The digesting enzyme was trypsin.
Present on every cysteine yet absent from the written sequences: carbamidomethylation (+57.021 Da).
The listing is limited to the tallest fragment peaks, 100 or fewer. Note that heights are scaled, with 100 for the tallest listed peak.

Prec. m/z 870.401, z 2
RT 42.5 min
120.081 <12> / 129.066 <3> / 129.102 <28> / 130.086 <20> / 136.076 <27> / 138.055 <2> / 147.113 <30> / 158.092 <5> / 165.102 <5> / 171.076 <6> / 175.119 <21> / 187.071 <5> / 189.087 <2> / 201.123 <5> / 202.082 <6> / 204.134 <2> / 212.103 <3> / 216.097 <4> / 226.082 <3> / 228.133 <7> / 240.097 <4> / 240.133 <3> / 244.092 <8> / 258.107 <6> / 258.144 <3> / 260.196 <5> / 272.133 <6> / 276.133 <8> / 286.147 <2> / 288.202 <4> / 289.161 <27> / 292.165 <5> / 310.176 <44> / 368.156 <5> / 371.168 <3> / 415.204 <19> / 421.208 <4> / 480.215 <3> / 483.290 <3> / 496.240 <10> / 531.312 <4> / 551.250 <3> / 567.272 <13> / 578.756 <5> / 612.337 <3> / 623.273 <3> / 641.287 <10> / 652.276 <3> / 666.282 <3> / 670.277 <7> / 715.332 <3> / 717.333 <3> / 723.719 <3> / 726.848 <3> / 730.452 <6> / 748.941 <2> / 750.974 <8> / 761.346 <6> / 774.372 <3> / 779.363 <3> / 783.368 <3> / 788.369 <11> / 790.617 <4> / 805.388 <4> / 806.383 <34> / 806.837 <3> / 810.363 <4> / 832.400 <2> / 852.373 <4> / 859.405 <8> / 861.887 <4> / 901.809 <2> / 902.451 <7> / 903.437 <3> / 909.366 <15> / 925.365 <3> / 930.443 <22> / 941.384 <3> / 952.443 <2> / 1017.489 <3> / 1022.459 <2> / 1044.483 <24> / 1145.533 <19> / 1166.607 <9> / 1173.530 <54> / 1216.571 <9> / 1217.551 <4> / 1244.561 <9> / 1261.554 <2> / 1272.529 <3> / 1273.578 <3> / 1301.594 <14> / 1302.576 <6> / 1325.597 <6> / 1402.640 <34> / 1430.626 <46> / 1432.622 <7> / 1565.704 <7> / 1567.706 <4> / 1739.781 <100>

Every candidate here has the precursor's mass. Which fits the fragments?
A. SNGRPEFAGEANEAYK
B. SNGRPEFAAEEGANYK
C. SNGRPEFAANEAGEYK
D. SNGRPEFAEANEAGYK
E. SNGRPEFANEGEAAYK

C, peptide SNGRPEFAANEAGEYK.

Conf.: 99%
What each peak is: y1 at 147.113 | y2 at 310.176 | y4 at 496.240 | y5 at 567.272 | y7 at 810.363 | y9 at 952.443 | y12 at 1325.597 | b2 at 202.082 | b4 at 415.204 | b7 at 788.369 | b8 at 859.405 | b9 at 930.443 | b10 at 1044.483 | b11 at 1173.530 | b12 at 1244.561 | b13 at 1301.594 | b14 at 1430.626 | y1-H2O at 129.102 | y1-NH3 at 130.086 | y2-H2O at 292.165 | y3-H2O at 421.208 | y14-NH3++ at 761.346 | b11-NH3++ at 578.756 | a9 at 902.451 | a11 at 1145.533 | a12 at 1216.571 | a14 at 1402.640 | parent-NH3++ at 861.887 | int. AG at 129.066 | int. GE at 187.071 | int. NE-CO at 216.097 | int. NE-H2O at 226.082 | int. EAG-H2O at 240.097 | int. NE at 244.092 | int. EAG at 258.107 | imm(F) at 120.081 | imm(Y) at 136.076